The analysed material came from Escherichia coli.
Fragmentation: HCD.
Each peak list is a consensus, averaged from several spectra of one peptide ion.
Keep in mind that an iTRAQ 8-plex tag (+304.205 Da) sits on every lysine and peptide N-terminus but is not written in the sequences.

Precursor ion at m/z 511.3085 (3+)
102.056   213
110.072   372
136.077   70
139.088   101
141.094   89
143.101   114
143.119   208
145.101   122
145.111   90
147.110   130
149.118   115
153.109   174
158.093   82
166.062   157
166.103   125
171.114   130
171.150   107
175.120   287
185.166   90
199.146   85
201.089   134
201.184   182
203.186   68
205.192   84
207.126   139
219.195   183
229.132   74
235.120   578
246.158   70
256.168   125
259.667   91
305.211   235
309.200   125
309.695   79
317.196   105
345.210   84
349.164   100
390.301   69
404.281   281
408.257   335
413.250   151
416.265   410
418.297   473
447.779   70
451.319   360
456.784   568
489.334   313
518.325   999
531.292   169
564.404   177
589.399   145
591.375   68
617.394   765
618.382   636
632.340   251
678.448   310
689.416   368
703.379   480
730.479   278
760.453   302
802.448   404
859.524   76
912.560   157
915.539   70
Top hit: VNVLVATDVAAR [99%]
Mods: only the fixed ones | Formula: C60[13C]7H118N19[15N]O20 | Monoisotopic mass: 1530.9036 Da | Cleavages seen: 11 of 11 | Protein: ATP-dependent RNA helicase SrmB (srmB, P21507) | Species: Escherichia coli | Order not shown by the fragments: none
Explained peaks: y1 +R = 175.12, y2 +A = 246.16, y3 +A = 317.20, y4 +V = 416.27, y5 +D = 531.29, y6 +T = 632.34, y7 +A = 703.38, y8 +V = 802.45, y9 +L = 915.54, b1 +V = 404.28, b2 +N = 518.33, b3 +V = 617.39, b4 +L = 730.48, y1-NH3 = 158.09, y2-NH3 = 229.13, a3 = 589.40, tag ion = 305.21